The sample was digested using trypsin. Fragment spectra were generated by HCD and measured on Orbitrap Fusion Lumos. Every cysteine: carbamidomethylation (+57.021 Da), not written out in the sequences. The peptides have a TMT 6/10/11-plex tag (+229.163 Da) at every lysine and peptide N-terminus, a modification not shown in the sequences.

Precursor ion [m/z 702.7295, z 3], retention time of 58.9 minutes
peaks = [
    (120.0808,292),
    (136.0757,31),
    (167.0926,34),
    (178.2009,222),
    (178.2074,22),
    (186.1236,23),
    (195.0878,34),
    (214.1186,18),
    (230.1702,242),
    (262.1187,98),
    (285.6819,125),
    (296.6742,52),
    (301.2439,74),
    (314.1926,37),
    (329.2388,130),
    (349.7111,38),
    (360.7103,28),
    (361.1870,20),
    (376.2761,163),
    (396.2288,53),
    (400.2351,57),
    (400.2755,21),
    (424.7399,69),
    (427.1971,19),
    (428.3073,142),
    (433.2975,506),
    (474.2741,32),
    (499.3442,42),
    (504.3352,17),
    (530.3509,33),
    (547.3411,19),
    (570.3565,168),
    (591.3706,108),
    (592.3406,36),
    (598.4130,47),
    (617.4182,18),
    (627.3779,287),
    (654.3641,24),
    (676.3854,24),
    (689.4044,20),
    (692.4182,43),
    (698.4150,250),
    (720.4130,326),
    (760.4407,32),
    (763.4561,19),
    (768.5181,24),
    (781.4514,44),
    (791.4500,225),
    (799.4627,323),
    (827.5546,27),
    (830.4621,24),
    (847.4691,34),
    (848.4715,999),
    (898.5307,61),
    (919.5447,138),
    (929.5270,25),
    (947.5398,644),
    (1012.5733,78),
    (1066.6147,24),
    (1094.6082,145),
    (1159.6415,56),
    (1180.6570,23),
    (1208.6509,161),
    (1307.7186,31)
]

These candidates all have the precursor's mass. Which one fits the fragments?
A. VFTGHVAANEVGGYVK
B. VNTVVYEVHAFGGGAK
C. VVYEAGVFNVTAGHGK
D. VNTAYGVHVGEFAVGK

Best fit: C
Match counts for b and y ions: 4 for A, 3 for B, 23 for C and 3 for D.

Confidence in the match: confident
Peak annotations: Imm-F at 120.0808, Imm-Y at 136.0757, GH-CO internal at 167.0926, NV-CO internal at 186.1236, GH internal at 195.0878, NV internal at 214.1186, cleaved tag at 230.1702, FN internal at 262.1187, y3++ at 285.6819, a1 at 301.2439, y4++ at 314.1926, b1 at 329.2388, y5++ at 349.7111, VFN internal at 361.1870, y1 at 376.2761, y6++ at 400.2351, b2 at 428.3073, y2 at 433.2975, y3 at 570.3565, b3 at 591.3706, y4 at 627.3779, a4 at 692.4182, y5 at 698.4150, b4 at 720.4130, a5 at 763.4561, y6-H2O at 781.4514, b5 at 791.4500, y6 at 799.4627, b6-H2O at 830.4621, b6 at 848.4715, y7 at 898.5307, a7 at 919.5447, b7-H2O at 929.5270, b7 at 947.5398, y8 at 1012.5733, a8 at 1066.6147, b8 at 1094.6082, y9 at 1159.6415, a9 at 1180.6570, b9 at 1208.6509, b10 at 1307.7186